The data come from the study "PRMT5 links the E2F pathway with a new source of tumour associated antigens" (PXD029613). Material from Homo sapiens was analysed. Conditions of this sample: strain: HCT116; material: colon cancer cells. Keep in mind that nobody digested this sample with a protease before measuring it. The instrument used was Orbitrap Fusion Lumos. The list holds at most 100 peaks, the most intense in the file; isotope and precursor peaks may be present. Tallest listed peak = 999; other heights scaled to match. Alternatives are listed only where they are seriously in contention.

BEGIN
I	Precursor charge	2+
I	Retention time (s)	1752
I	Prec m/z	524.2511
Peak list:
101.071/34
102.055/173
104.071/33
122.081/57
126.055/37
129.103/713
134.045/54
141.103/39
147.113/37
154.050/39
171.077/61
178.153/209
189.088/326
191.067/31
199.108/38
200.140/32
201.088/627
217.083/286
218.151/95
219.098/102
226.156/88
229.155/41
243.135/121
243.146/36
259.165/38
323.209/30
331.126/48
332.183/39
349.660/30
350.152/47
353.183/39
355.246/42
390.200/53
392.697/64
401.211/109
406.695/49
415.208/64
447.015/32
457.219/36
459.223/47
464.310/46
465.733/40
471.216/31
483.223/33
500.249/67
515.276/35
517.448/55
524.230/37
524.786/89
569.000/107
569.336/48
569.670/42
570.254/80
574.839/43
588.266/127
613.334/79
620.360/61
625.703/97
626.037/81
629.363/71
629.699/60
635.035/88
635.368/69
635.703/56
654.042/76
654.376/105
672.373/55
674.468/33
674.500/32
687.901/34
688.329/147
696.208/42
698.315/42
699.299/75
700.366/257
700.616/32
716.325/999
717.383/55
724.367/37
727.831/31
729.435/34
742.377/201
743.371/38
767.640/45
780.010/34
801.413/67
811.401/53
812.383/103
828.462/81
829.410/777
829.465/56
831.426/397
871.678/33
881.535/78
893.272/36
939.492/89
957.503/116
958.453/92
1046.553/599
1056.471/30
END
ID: SENKEQLEA (confident, 99%)
Modifications: none
Molecular formula: C42H70N12O19
Error: -0.4 ppm
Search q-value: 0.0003
Taxon: Homo sapiens
Residues the ladder does not order: S1-E2
What each peak is:
immonium Q 101.071
immonium E 102.055
a2 189.088
y2-18 201.088
b2 217.083
y2 219.098
int. LE 243.135
int. NK 243.146
b3 331.126
y3 332.183
b6-18^2 349.660
b6-17^2 350.152
b7-17^2 406.695
b7^2 415.208
b4 459.223
b8-17^2 471.216
int. NKEQ 500.249
b5-18 570.254
b5 588.266
a6 688.329
b6-18 698.315
b6-17 699.299
b6 716.325
y6 717.383
a7 801.413
b7-18 811.401
b7-17 812.383
b7 829.410
y7 831.426
b8 958.453